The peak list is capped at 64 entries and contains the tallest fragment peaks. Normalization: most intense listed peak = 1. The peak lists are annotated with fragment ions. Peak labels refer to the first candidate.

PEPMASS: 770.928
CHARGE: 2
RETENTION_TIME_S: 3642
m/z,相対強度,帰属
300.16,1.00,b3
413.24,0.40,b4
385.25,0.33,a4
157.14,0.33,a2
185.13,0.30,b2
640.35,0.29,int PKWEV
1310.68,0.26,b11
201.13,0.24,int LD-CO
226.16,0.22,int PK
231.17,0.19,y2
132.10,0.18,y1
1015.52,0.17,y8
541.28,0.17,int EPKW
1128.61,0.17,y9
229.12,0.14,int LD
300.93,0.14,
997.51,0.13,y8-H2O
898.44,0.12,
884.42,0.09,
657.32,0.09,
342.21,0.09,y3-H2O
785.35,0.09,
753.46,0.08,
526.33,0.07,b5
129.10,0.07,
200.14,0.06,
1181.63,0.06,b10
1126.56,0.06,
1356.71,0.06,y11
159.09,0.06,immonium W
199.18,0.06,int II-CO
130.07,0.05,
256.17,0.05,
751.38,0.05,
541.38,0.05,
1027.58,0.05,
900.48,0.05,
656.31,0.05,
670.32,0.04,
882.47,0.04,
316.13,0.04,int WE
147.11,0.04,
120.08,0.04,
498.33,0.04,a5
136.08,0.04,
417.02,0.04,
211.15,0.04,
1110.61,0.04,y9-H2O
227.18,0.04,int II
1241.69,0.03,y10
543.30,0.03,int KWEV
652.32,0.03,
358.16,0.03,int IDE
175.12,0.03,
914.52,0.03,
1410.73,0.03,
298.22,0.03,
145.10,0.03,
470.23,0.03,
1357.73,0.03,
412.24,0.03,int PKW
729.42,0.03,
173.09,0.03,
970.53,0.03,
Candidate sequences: {"ALDIIDEPKWEVL": "high"}
Modifications: none
Calculated monoisotopic mass: 1539.8185 Da
Matched intensity: 75%
Bond coverage: 7 of 12
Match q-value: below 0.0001
Order not shown by the fragments: A1-L2, D6-W10

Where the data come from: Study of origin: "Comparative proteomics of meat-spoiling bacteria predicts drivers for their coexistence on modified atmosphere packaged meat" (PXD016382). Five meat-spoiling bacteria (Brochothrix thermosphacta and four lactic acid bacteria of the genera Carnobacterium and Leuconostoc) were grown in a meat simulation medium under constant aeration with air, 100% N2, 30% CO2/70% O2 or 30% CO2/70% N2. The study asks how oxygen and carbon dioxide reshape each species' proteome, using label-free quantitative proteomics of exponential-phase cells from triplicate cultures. Sample conditions: material: bacterial cells; medium: meat simulation medium; time: exponential growth phase. Proteolysis: trypsin. Mass spectrometer Q Exactive HF-X, fragmentation HCD.